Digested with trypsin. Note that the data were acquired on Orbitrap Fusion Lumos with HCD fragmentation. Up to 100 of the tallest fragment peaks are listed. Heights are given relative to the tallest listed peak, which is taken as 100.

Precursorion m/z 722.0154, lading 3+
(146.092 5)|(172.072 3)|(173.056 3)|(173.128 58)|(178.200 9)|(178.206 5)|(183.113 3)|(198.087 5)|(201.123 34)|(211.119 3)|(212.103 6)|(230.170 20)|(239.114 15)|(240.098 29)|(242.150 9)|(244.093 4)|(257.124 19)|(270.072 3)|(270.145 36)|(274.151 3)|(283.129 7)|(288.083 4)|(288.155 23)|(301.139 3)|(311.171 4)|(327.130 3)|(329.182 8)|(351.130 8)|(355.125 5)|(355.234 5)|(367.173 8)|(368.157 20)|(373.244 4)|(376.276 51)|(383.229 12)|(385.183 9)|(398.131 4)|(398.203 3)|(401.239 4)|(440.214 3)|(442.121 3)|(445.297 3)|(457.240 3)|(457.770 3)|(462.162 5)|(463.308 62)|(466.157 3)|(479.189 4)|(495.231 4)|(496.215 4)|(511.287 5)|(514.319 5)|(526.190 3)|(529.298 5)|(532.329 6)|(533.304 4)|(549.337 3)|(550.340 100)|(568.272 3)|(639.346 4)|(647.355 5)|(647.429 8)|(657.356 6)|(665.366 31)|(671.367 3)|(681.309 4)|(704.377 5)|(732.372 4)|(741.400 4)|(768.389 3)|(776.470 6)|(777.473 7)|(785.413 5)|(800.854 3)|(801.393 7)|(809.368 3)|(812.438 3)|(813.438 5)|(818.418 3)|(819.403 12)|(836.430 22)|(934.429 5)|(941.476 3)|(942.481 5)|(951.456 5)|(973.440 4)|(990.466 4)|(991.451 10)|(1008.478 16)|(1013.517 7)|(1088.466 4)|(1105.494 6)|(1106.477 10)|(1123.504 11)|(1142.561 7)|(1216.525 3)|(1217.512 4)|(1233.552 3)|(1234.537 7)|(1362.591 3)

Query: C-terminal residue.
Lysine, K.

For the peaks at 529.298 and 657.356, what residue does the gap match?
For a gap of 128.058, the match is glutamine (Q), with residue mass 128.059.

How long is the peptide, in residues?
Peptide length = 18 residues.

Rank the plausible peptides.
SLSLQQQQQDGDNGDSSK(tmt)
Match confidence: 0.99
Other contenders: nothing close

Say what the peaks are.
172.072,internal NG
173.056,internal DG
173.128,a2
183.113,b2-H2O
201.123,b2
230.170,whole tag
242.150,internal LQ
244.093,internal QD
257.124,internal QQ
270.145,b3-H2O
288.083,internal DGD
288.155,b3
311.171,internal SLQ-H2O
329.182,internal SLQ
373.244,a4
376.276,y1
383.229,b4-H2O
385.183,internal QQQ
401.239,b4
445.297,y2-H2O
457.240,internal SLQQ
463.308,y2
511.287,b5-H2O
529.298,b5
532.329,y3-H2O
550.340,y3
639.346,b6-H2O
647.355,y4-H2O
657.356,b6
665.366,y4
681.309,y11-H2O²⁺
704.377,y5-H2O
768.389,b7-NH3
785.413,b7
809.368,y13-H2O²⁺
818.418,y6-H2O
819.403,y6-NH3
836.430,y6
934.429,y7-NH3
951.456,y7
990.466,y8-H2O
991.451,y8-NH3
1008.478,y8
1105.494,y9-H2O
1106.477,y9-NH3
1123.504,y9
1233.552,y10-H2O
1234.537,y10-NH3
1362.591,y11-NH3

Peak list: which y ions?
y1, y2, y3, y4, y6, y7, y8 and y9.

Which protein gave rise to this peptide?
Ubiquitin carboxyl-terminal hydrolase 47 (Usp47, Q8BY87), residues 882 to 899.

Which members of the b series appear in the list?
b2, b3, b4, b5, b6 and b7.

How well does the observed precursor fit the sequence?
The expected m/z is 722.0154, making the error 0.0 ppm.